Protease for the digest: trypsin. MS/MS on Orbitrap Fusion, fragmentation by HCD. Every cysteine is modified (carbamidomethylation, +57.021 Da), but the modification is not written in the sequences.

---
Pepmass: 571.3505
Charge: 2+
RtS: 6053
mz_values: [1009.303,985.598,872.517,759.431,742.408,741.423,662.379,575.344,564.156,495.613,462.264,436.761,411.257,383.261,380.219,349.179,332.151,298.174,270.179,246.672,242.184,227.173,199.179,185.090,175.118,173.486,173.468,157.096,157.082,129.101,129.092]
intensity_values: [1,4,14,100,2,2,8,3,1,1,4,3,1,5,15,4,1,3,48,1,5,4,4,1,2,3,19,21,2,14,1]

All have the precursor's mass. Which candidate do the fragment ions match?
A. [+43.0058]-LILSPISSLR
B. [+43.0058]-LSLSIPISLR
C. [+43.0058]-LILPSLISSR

[+43.0058]-LILPSLISSR, option C. Matches among the b and y ions: 11 for A, 3 for B and 13 for C.

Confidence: good, 85%
Identified fragments:
- y1 +R, 175.118
- y3 +SS, 349.179
- y4 +I, 462.264
- y5 +L, 575.344
- y6 +S, 662.379
- y7 +P, 759.431
- y7^2+, 380.219
- y8 +L, 872.517
- y8^2+, 436.761
- y9 +I, 985.598
- b1 +[+43.0058]-L, 157.096
- b2 +I, 270.179
- b3 +L, 383.261
- y3-17, 332.151
- y7-18, 741.423
- y7-17, 742.408
- a1, 129.101
- a2, 242.184
- int(PS), 185.090
- int(IL-28), 199.179
- int(IL), 227.173
- int(LPS), 298.174
- int(ILPS), 411.257